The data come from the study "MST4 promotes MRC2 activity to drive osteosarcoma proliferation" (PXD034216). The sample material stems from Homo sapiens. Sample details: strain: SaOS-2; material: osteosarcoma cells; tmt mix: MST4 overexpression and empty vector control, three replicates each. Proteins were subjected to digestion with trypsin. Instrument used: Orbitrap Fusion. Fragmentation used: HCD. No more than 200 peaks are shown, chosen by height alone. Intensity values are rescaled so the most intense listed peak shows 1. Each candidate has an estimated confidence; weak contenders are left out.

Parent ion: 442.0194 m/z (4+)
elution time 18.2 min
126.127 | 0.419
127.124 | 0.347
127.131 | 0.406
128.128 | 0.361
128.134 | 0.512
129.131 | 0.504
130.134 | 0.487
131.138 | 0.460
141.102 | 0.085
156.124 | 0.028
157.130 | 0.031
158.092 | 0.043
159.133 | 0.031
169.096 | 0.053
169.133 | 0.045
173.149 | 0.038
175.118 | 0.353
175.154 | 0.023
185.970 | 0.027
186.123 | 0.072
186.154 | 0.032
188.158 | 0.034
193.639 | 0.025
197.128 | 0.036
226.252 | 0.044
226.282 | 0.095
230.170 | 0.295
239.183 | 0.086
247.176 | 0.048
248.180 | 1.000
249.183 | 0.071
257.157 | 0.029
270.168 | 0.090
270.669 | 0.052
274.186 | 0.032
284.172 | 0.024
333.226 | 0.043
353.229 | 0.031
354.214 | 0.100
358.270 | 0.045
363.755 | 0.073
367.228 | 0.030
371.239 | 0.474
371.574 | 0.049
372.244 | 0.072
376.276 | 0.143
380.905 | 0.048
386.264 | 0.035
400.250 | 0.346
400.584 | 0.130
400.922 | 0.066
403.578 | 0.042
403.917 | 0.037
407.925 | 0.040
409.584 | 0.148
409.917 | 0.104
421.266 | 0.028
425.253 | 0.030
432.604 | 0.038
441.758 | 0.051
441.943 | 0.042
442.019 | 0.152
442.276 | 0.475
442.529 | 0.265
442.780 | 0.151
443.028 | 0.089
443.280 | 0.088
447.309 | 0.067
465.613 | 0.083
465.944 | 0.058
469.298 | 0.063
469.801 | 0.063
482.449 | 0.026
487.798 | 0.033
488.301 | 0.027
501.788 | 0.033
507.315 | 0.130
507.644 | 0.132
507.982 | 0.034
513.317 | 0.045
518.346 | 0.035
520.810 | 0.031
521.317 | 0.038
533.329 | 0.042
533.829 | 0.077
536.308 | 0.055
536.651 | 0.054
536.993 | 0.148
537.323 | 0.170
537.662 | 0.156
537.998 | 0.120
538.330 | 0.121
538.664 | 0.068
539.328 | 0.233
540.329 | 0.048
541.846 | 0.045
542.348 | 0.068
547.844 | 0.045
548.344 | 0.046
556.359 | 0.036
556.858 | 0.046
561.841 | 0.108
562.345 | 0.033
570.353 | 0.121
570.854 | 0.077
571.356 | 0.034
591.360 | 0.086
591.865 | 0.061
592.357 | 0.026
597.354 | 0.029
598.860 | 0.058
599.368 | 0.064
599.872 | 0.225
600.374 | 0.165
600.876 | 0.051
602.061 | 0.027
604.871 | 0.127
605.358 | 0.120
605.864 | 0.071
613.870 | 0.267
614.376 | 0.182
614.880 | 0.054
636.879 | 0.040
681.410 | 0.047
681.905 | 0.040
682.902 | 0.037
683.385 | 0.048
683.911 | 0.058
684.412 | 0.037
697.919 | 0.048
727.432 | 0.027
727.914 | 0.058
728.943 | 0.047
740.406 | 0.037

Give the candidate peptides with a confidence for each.
[TMT6plex]-RK[TMT6plex]PNAGGSPAPVR
How sure: near certain
Other contenders: none in contention

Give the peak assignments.
tag reporter (126.13), tag reporter (127.12), tag reporter (127.13), tag reporter (128.13), tag reporter (128.13), tag reporter (129.13), tag reporter (130.13), tag reporter (131.14), y1-NH3 (158.09), y1 (175.12), y3 2+ (186.12), b1 2+ (193.64), intact tag (230.17), y2-NH3 (257.16), y5 2+ (270.17), y5 2+ 13C (270.67), y2 (274.19), y3-H2O (353.23), y3-NH3 (354.21), a1 (358.27), b2-NH3 2+ (363.76), y3 (371.24), y3 13C (372.24), b8 3+ (409.58), b8 3+ 13C (409.92), y4-NH3 (425.25), p 4+ (442.02), b10 3+ (465.61), b10 3+ 13C (465.94), b4-NH3 2+ (469.30), b4-NH3 2+ 13C (469.80), b6-NH3 2+ (533.33), y5 (539.33), y5 13C (540.33), b6 2+ (541.85), b7-NH3 2+ (561.84), b7-NH3 2+ 13C (562.35), b7 2+ (570.35), b7 2+ 13C (570.85), b7 2+ 13C2 (571.36), b8-H2O 2+ (604.87), b8-NH3 2+ (605.36), b8-NH3 2+ 13C (605.86), b8 2+ (613.87), b8 2+ 13C (614.38), b8 2+ 13C2 (614.88), y7 (683.39), b10 2+ (697.92), y8 (740.41)

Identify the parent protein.
MAP7 domain-containing protein 1 (MAP7D1, Q3KQU3), residues 392 to 404.

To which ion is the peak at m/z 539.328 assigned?
m/z 539.328: y5, the last 5 residues (PAPVR), charge 1+.

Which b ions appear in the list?
b1, b6, b7, b8 and b10.